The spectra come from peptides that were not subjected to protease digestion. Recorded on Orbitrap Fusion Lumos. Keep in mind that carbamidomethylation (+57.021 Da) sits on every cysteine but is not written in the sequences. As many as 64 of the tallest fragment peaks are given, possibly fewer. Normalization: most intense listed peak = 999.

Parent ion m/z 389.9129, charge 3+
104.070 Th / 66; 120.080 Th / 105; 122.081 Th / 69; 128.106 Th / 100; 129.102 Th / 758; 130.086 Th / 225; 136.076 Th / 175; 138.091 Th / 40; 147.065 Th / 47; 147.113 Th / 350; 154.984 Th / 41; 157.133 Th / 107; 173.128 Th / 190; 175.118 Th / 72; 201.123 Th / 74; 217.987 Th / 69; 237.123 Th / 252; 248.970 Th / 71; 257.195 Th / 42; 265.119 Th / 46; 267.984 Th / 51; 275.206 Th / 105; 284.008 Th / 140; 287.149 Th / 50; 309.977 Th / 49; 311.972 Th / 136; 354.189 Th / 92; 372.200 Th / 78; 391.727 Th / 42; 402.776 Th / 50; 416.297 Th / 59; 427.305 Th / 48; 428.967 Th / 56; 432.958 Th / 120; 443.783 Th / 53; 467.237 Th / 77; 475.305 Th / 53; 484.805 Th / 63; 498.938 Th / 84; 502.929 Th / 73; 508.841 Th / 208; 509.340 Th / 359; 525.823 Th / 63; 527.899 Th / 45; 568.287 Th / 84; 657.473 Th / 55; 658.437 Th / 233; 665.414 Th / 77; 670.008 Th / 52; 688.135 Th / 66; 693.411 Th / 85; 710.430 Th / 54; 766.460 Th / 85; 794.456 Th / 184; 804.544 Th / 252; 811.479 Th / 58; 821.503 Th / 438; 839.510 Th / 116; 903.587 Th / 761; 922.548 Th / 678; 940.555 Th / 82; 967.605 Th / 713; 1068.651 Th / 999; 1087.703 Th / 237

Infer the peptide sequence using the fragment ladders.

The neutral mass is 1166.717 Da for the 3+ precursor at m/z 389.9129.

Start at 19.018 (water plus a proton) and follow the y series from the C-terminus:
y1 147.113: +128.095 = K
y2 275.206: +128.093 = K
y ion 657.473: +382.267 = a gap, left open
y ion 804.544: +147.071 = F
y ion 967.605: +163.061 = Y
y ion 1068.651: +101.046 = T
Spacing between the final y ion and MH+: 99.07 = V

Reading, N- to C-terminus: VTYF(382.267 Da)KK (unresolved stretches are given as masses).

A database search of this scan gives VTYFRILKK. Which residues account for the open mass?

Gap 382.267 -> RIL (382.269)
Whole peptide: calculated 1166.718 Da, measured 1166.717.

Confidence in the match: secure
Peak identities: 120.080 immonium F, 129.102 y1-18, 130.086 y1-17, 136.076 immonium Y, 147.113 y1, 173.128 a2, 201.123 b2, 257.195 y2-18, 275.206 y2, 402.776 y6(2+), 467.237 YFR internal, 525.823 y8-18(2+), 568.287 TYFR internal, 657.473 y5, 804.544 y6, 967.605 y7, 1068.651 y8